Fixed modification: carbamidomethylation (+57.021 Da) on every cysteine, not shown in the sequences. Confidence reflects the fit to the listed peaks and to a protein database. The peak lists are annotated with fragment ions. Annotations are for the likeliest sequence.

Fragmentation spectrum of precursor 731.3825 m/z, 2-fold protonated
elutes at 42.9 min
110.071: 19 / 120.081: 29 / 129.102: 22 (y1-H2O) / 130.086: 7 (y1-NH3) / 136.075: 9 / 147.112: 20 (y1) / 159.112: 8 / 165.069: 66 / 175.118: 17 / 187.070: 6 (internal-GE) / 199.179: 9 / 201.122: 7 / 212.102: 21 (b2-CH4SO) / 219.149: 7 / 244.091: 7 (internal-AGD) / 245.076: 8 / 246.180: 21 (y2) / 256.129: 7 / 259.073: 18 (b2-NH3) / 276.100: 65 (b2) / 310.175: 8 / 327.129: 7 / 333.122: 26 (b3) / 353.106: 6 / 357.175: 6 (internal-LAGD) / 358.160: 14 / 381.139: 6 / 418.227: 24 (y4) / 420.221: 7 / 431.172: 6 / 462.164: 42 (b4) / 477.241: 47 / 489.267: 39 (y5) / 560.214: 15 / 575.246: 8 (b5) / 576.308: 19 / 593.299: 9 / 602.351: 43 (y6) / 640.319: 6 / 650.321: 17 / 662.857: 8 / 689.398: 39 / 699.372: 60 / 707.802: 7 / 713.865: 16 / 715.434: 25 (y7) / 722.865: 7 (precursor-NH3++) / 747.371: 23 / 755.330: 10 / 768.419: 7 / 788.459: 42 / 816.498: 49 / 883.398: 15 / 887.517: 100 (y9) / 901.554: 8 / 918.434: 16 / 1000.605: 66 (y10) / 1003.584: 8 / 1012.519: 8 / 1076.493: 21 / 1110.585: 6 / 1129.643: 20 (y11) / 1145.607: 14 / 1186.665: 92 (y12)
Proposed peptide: M[+15.9949]QGEIATILAGDVK - confident
Mods: oxidation on M1
Molecular formula: C62H108N16O22S
Calculated mass: 1460.7545 Da
Matched intensity: 49%
Backbone bonds with an ion: 10 of 13
Neutral mass: 1460.750 Da
Order not shown by the fragments: M1-Q2, A6-T7, G11-D12

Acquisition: Sample: Homo sapiens. Fragmentation = HCD.